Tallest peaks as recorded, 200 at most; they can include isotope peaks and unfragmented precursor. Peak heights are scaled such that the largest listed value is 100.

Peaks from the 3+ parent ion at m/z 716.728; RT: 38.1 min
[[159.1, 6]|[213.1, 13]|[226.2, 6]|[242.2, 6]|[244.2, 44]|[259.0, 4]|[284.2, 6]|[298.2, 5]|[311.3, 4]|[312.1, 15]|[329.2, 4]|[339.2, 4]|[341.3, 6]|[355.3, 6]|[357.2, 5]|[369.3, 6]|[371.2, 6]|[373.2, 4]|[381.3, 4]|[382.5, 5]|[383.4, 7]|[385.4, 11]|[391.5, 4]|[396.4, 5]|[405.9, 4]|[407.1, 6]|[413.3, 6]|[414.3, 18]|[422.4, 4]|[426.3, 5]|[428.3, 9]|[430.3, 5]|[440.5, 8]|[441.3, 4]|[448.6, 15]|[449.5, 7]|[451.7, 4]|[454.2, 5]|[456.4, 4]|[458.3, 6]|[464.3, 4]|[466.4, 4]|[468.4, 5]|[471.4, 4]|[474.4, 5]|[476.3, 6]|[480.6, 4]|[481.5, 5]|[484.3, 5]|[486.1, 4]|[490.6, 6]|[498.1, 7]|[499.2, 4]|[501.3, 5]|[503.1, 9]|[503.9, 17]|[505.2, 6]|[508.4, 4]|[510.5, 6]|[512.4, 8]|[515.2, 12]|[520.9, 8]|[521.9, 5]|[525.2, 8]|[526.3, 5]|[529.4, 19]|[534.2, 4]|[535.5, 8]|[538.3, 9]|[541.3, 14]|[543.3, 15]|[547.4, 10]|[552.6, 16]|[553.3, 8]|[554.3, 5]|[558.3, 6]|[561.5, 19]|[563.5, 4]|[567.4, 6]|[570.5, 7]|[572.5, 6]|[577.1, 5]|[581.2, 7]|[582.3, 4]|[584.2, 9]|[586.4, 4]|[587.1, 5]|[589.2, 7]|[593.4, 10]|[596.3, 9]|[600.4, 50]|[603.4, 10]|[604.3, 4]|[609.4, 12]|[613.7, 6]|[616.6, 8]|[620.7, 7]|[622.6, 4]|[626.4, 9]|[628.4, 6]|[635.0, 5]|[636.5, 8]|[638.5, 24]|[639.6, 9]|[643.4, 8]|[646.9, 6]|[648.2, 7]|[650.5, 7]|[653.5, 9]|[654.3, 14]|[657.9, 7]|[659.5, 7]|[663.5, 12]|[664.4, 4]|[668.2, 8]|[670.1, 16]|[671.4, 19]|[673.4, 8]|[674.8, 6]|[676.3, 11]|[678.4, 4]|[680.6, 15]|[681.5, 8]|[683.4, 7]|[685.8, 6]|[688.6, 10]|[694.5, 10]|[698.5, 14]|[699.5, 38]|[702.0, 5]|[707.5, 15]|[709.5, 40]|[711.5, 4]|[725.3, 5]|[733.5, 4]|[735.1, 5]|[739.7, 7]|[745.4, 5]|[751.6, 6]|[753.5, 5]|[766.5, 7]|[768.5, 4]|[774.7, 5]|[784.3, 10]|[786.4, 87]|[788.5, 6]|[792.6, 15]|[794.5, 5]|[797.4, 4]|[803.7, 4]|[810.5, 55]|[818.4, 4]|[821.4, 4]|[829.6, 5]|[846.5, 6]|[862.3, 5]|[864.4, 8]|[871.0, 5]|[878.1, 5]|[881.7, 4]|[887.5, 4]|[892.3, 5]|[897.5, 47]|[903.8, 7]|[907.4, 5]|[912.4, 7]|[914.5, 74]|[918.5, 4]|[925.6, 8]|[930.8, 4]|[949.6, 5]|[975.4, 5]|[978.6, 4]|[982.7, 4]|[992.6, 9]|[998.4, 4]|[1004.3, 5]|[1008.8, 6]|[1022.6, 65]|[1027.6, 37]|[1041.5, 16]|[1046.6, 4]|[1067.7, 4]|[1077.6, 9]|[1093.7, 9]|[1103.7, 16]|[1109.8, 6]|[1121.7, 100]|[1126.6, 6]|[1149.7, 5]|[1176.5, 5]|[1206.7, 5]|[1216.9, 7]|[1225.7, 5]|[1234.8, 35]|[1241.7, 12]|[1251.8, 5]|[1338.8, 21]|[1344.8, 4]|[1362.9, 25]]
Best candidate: KEIGPIATPDVIQWADGLPK (firm, 99%)
PTMs: none
Formula: C99H158N24O29
Share of listed intensity explained: 42%
Bonds covered: 15 of 19
Assignments: 159.1 imm. W, 244.2 y2, 357.2 y3, 371.2 b3, 414.3 y4, 428.3 b4, 529.4 y5, 552.6 b11-H2O++, 561.5 b11++, 600.4 y6, 638.5 b6, 639.6 b6 iso1, 670.1 y12++, 709.5 b7, 786.4 y7, 792.6 b8-H2O, 810.5 b8 or b15++, 897.5 y8-NH3, 914.5 y8, 992.6 b19-H2O++, 1022.6 b10, 1027.6 y9, 1121.7 b11, 1126.6 y10, 1234.8 b12, 1241.7 y11, 1338.8 y12, 1362.9 b13

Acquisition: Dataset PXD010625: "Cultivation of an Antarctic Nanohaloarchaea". Proteins were cut into peptides with trypsin. Instrument used: Orbitrap Fusion Lumos. Fragment m/z values are accurate only to about 0.5.